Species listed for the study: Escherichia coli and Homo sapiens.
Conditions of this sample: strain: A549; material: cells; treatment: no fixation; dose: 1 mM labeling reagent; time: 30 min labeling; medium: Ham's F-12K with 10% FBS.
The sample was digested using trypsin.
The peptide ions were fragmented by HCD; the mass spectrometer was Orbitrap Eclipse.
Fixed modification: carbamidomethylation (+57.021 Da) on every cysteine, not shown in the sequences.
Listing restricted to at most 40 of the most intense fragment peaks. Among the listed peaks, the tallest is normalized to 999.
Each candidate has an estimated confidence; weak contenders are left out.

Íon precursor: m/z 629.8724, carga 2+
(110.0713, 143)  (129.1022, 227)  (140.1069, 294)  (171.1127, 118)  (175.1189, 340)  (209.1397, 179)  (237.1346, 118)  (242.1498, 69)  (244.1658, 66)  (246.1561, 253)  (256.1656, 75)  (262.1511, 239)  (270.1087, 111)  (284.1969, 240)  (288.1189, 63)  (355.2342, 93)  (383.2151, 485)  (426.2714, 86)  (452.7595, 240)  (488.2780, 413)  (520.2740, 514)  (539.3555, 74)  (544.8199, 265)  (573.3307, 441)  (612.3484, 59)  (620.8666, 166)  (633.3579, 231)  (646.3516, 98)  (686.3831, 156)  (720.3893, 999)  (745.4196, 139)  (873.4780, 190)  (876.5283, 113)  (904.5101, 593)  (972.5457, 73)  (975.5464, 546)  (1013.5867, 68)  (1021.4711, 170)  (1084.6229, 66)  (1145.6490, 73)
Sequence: LGLAK[Propionyl]SIHHAR [fairly high]
Modifications: propionylation on K5
Chemical formula: C56H95N19O14
Precursor error: -0.3 ppm
Matched intensity: 75%
Bond coverage: 10 of 10
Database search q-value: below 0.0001
Source protein: Small ribosomal subunit protein uS4 (RPS9, P46781)
Taxon: Homo sapiens
Marked peaks: 110.0713 = Imm-H, 171.1127 = b2, 175.1189 = y1, 242.1498 = internal GLA, 246.1561 = y2, 256.1656 = internal AK[Propionyl], 284.1969 = b3, 355.2342 = b4, 383.2151 = y3, 426.2714 = internal GLAK[Propionyl], 452.7595 = y7^2, 488.2780 = y8^2, 520.2740 = y4, 539.3555 = b5, 544.8199 = y9^2, 573.3307 = y10^2, 620.8666 = parent-H2O^2, 633.3579 = y5, 720.3893 = y6, 876.5283 = b8, 904.5101 = y7, 975.5464 = y8, 1013.5867 = b9, 1084.6229 = b10, 1145.6490 = y10